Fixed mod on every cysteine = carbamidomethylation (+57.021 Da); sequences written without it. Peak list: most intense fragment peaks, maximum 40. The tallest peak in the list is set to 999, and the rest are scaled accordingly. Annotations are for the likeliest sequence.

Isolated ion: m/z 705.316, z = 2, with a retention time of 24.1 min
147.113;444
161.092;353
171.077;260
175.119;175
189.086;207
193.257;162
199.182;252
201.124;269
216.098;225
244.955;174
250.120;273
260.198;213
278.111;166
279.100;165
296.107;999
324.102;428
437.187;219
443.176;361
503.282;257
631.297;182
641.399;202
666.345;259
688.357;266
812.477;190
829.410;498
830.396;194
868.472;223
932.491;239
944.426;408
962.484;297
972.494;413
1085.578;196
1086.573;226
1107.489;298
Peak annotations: y6 at 829.410 | y1 at 147.113 | y7 at 944.426 | a2 at 161.092 | y8 at 1107.489 | b2-H2O at 171.077 | y5 at 666.345 | y4 at 503.282 | y2 at 260.198 | b2 at 189.086
Assignment: STNYDYYDQLK
Certainty: almost certain
Modifications: none | Elemental formula: C63H88N14O23 | Theoretical neutral mass: 1408.6147 Da | Explained intensity: 33% | Bonds covered: 8 of 10

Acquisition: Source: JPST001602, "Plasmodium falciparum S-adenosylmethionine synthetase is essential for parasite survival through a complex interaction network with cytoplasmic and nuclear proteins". The study characterises S-adenosylmethionine synthetase (PfSAMS) of Plasmodium falciparum with a conditional knockdown and proximity-dependent biotin identification (BioID). Parasite lines expressing PfSAMS fused to GFP-BirA were biotin-labelled, and biotinylated proteins from schizonts or gametocytes were enriched on streptavidin and compared with controls to define the PfSAMS interaction network. Cleavage enzyme: trypsin. How were the ions fragmented? By HCD.